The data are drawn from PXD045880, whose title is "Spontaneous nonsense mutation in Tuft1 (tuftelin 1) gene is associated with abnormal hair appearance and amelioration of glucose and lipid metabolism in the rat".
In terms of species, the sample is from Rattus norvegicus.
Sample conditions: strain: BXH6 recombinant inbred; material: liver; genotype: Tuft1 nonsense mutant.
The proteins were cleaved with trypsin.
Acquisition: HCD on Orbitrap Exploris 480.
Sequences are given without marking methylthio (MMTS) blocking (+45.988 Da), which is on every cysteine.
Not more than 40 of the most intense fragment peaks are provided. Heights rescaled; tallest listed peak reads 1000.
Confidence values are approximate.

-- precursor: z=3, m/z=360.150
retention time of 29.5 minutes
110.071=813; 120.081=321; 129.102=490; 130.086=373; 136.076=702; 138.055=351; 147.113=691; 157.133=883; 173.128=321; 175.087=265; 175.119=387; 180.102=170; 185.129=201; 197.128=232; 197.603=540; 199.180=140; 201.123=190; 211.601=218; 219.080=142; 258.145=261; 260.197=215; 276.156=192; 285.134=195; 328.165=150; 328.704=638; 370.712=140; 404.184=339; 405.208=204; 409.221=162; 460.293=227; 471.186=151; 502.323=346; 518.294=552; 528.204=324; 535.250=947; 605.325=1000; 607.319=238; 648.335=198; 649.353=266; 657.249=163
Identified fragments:
110.071: imm H
120.081: imm F
175.119: y1
211.601: b3^2
285.134: b2
404.184: b3-H2O
471.186: y3
528.204: y4
657.249: y5
Proposed sequence: HFHEGCFR
ID confidence: almost certain, 99%
PTMs: only the fixed ones | Calculated mass: 1077.4273 Da | Explained intensity: 20% | Cleavages seen: 5 of 7 | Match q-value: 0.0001 | Organism: Rattus norvegicus | Measured neutral mass: 1077.428 Da